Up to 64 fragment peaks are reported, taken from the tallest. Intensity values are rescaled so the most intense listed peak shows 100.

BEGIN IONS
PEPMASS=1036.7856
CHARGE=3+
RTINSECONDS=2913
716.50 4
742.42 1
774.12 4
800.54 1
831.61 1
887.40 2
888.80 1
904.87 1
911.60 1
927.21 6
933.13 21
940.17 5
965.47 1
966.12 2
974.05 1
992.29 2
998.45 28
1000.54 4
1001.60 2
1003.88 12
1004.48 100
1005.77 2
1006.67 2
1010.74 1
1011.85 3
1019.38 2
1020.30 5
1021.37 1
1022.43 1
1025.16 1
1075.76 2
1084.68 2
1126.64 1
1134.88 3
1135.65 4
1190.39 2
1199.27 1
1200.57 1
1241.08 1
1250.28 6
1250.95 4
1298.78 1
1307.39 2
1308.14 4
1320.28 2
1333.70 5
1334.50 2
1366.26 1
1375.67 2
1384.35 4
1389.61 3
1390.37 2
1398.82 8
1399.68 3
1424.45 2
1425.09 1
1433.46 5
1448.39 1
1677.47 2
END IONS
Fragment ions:
y12++: 716.50
y13++: 774.12
y24-H3PO4+++: 933.13
y16++: 940.17
y8: 1000.54
y8 13C: 1001.60
p-H3PO4+++: 1004.48
b18-H3PO4++: 1005.77
y17++: 1020.30
y19++: 1134.88
y21++: 1250.28
b24-H3PO4++: 1384.35
y24-H3PO4++: 1398.82
Proposed sequence: TLLS[Phospho]DTETEC[Carbamidomethyl]GC[Carbamidomethyl]DDSKTDISWLKEPK 40%; else TLLSDT[Phospho]ETEC[Carbamidomethyl]GC[Carbamidomethyl]DDSKTDISWLKEPK 30%; else T[Phospho]LLSDTETEC[Carbamidomethyl]GC[Carbamidomethyl]DDSKTDISWLKEPK 15%; else TLLSDTET[Phospho]EC[Carbamidomethyl]GC[Carbamidomethyl]DDSKTDISWLKEPK 15%
The fragments leave the site open.
From protein: Synaptonemal complex protein 2 (Sycp2, Q9CUU3) | Residues: 911-936 | Organism: Mus musculus

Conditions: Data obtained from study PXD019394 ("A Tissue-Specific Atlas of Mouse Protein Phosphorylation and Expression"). The sample material stems from Mus musculus. Protease for the digest: trypsin. Note that the data were acquired on LTQ Orbitrap with CID fragmentation. Expect fragment mass errors of up to 0.5 m/z.